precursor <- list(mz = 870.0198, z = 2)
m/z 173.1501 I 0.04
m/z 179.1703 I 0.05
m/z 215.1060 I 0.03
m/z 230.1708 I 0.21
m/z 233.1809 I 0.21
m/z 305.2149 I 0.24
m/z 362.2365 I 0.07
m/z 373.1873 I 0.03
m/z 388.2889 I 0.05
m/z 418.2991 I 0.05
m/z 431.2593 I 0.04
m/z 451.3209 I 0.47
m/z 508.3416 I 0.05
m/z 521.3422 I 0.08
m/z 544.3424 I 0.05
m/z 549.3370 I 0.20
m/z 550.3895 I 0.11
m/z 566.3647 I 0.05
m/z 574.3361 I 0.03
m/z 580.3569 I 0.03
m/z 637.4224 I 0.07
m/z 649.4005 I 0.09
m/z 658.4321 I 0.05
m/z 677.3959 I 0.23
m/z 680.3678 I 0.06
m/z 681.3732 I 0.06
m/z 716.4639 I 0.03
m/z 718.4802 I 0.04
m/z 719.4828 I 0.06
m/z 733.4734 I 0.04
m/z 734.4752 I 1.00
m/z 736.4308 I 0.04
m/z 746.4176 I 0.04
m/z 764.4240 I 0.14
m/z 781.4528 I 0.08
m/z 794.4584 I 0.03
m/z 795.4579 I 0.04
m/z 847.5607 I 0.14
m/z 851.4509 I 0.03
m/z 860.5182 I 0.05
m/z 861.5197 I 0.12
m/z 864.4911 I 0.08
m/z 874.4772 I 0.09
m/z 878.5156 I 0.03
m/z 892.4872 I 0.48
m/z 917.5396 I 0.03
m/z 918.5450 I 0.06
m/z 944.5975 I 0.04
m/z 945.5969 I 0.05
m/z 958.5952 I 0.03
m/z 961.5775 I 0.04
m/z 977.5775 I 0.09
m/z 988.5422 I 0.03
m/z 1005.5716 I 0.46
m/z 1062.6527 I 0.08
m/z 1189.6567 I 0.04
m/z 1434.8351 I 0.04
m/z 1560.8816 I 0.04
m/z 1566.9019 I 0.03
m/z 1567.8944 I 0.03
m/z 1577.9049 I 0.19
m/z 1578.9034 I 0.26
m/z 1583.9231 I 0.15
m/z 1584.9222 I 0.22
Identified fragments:
451.3209 y1+ +K(tmtpro)
550.3895 y2+ +V
637.4224 y3+ +S
734.4752 y4+ +P
847.5607 y5+ +L
1062.6527 y7+ +SQ
549.3370 b2+ +(tmtpro)-PF
677.3959 b3+ +Q
764.4240 b4+ +S
892.4872 b5+ +Q
1005.5716 b6+ +L
1189.6567 b8+ +PS
716.4639 y4-H2O+
958.5952 y6-NH3+
746.4176 b4-H2O+
874.4772 b5-H2O+
988.5422 b6-NH3+
521.3422 a2+
649.4005 a3+
736.4308 a4+
864.4911 a5+
977.5775 a6+
305.2149 cleaved tag
Best candidate: (tmtpro)-PFQSQLPSVK(tmtpro)
Probability: 99%
Monoisotopic mass: 1738.0275 Da
Precursor mass error: -1.4 ppm
Matched intensity: 60%
Backbone bonds with an ion: 8 of 9
Stretches of unproven order: P1-F2

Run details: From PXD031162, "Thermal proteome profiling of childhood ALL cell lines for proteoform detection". organism=Homo sapiens. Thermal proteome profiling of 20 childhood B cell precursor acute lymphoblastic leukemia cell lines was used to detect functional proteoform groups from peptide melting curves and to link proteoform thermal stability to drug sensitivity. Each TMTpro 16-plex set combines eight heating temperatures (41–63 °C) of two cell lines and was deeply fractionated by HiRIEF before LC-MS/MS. Enzymatic digestion was performed using trypsin. Acquisition details: instrument Q Exactive HF, fragmentation HCD.